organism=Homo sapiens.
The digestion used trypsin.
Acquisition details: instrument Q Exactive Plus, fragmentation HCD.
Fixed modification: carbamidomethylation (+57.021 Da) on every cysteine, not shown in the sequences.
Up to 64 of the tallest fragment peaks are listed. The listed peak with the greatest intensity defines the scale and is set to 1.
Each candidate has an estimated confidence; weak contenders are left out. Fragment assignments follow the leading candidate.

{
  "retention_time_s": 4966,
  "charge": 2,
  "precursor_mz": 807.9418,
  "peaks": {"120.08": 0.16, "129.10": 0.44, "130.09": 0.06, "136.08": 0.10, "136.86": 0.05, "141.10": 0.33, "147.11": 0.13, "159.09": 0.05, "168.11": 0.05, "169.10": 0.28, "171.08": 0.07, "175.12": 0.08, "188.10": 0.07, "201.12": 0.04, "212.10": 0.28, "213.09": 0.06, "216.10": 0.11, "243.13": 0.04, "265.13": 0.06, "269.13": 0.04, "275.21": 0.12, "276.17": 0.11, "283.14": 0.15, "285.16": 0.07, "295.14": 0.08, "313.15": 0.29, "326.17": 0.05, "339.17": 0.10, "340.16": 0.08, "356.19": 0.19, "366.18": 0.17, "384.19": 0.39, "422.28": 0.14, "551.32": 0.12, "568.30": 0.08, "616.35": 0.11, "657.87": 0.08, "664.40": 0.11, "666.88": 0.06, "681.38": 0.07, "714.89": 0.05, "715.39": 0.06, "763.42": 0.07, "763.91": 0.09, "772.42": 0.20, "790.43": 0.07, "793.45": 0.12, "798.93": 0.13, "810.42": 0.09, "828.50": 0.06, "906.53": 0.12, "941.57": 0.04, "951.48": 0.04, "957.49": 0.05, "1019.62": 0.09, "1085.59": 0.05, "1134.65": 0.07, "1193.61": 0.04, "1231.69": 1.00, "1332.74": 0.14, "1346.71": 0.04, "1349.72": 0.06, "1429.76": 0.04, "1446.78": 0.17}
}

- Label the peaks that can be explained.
  147.11,y1
275.21,y2
422.28,y3
551.32,y4
664.40,y5
793.45,y6
906.53,y7
1019.62,y8
1134.65,y9
1231.69,y10
616.35,y10^2
1332.74,y11
666.88,y11^2
1446.78,y12
772.42,y13^2
169.10,b2
283.14,b3
384.19,b4
951.48,b9
1193.61,b11
129.10,y1-18
130.09,y1-17
657.87,y11-18^2
1429.76,y12-17
714.89,y12-18^2
715.39,y12-17^2
763.42,y13-18^2
763.91,y13-17^2
265.13,b3-18
366.18,b4-18
141.10,a2
356.19,a4
798.93,precursor-18^2
188.10,int. NT-28
212.10,int. PN
213.09,int. PD
216.10,int. NT
243.13,int. LE
276.17,int. FK
295.14,int. PNT-18
313.15,int. PNT
326.17,int. PDI
568.30,int. PDILE
681.38,int. PDILEI
120.08,immonium F

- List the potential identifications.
  APNTPDILEIEFKK (firm, 99%)

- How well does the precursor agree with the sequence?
  We calculate m/z 807.9405, so the error is +1.6 ppm.

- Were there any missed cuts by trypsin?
  Missed cleavages: 1; C-terminal to K13.